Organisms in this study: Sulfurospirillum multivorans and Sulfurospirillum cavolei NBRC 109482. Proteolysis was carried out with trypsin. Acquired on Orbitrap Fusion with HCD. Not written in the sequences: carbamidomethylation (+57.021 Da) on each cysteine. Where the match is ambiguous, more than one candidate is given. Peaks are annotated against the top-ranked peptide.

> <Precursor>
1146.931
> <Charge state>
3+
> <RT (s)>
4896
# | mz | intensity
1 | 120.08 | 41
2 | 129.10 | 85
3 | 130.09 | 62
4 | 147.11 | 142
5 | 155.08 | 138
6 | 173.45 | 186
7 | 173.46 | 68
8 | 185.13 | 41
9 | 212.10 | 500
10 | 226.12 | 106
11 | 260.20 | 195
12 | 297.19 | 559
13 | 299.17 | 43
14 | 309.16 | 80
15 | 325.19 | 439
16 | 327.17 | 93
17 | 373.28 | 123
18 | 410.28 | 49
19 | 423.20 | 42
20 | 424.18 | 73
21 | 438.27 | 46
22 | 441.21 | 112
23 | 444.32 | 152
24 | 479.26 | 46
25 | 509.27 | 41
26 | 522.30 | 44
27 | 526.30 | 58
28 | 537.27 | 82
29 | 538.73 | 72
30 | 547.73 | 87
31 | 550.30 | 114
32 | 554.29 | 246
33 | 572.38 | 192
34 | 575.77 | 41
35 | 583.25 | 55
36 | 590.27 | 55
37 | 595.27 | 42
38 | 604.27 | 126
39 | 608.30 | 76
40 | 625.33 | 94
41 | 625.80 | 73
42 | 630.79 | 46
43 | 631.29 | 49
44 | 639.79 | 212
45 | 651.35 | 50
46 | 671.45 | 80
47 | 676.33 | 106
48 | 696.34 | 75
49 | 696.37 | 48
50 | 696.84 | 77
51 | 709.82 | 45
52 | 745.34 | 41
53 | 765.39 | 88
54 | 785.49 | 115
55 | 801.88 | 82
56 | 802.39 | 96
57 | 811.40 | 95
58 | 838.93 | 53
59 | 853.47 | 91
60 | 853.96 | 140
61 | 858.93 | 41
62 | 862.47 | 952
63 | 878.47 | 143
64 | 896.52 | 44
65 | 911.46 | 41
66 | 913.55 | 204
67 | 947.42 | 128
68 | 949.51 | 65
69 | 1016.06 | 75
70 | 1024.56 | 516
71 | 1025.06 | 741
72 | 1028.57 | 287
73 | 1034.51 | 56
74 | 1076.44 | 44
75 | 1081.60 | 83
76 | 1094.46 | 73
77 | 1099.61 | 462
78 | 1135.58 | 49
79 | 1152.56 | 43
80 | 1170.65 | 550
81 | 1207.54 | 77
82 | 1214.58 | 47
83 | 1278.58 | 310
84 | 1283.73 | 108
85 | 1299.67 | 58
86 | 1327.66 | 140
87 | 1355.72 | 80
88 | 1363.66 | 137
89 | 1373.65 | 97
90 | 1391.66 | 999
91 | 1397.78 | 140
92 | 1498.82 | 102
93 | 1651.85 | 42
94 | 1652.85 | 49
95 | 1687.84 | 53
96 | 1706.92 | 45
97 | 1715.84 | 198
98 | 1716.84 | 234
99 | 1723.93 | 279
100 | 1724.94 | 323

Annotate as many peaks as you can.
immonium F 120.08, y1-H2O 129.10, y1-NH3 130.09, y1 147.11, internal PG 155.08, internal IA 185.13, internal PGG 212.10, internal PGA 226.12, y2 260.20, internal NLA 299.17, internal LPGG 325.19, internal PGAT 327.17, y3 373.28, internal PGATN 441.21, y4 444.32, internal PGGLPG 479.26, b9-H2O²⁺ 538.73, b9²⁺ 547.73, internal PGATNL 554.29, y5 572.38, b10-H2O²⁺ 595.27, b10²⁺ 604.27, b11-H2O²⁺ 630.79, b11-H2O²⁺ isotope 631.29, b11²⁺ 639.79, y6 671.45, b12²⁺ 696.34, b12²⁺ isotope 696.84, y7 785.49, b15²⁺ 801.88, b15²⁺ isotope 802.39, y17-H2O²⁺ 853.47, y17-NH3²⁺ 853.96, y17²⁺ 862.47, y8-NH3 896.52, y8 913.55, b8 947.42, y21-NH3²⁺ 1016.06, y21²⁺ 1024.56, y21²⁺ isotope 1025.06, y9 1028.57, b9-H2O 1076.44, y10-H2O 1081.60, b9 1094.46, y10 1099.61, y11 1170.65, b10 1207.54, b11-CH4SO 1214.58, b11 1278.58, y12 1283.73, b12-CH4SO 1327.66, a12 1363.66, b12-H2O 1373.65, b12 1391.66, y13 1397.78, y14 1498.82, b16-CH4SO 1651.85, b16-CH4SO isotope 1652.85, a16 1687.84, y17-NH3 1706.92, b16 1715.84, b16 isotope 1716.84, y17 1723.93, y17 isotope 1724.94

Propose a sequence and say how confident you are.
1) ELDGNRFDM(+15.99)IALPGGLPGATNLAADQNVQALLK (confidence 99%)